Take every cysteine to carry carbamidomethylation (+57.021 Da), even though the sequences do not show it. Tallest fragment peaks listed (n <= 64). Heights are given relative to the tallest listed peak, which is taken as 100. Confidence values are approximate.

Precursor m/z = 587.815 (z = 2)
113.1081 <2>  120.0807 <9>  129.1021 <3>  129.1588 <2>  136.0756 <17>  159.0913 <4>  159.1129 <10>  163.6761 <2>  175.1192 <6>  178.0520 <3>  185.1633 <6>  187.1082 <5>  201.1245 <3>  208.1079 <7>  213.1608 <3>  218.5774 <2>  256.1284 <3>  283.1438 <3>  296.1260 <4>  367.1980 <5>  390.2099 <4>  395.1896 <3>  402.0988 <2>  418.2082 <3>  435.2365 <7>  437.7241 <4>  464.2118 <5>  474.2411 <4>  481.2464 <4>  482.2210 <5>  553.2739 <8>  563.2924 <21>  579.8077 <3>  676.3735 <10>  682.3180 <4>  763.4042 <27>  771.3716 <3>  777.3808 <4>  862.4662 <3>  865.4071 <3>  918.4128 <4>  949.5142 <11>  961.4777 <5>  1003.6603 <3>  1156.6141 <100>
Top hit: QPSVSLGAPYR
Conf.: 0.99
Other possibilities: n/a
Modifications: none
Molecular formula: C52H83N15O16
Monoisotopic mass: 1173.6142 Da
Share of listed intensity explained: 36%
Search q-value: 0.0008
From protein: RNA-binding protein 14 (RBM14, Q96PK6)
Residues: 276-286
Protein's organism: Homo sapiens
Precursor neutral mass: 1173.615 Da
Cleavage: one end was not made by the enzyme
Order taken from the database: Q1-P2, G7-A8, P9-Y10
Fragment assignments:
m/z 136.0756: Y immonium
m/z 175.1192: y1
m/z 208.1079: b2-H2O
m/z 296.1260: b3-NH3
m/z 395.1896: b4-NH3
m/z 418.2082: y3-NH3
m/z 435.2365: y3
m/z 481.2464: b5-H2O
m/z 482.2210: b5-NH3
m/z 563.2924: y5
m/z 676.3735: y6
m/z 763.4042: y7
m/z 862.4662: y8
m/z 949.5142: y9

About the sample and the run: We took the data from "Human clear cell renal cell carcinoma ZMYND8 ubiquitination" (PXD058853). Sample from Homo sapiens. Conditions of this sample: strain: HEK293T; material: cell lysate immunoprecipitate; genotype: overexpression of tagged ZMYND8, ubiquitin and SPOP. Proteins were subjected to digestion with trypsin. Run on LTQ Orbitrap Elite. Processing: isotope clusters collapsed and converted to charge 1; other peaks left as measured.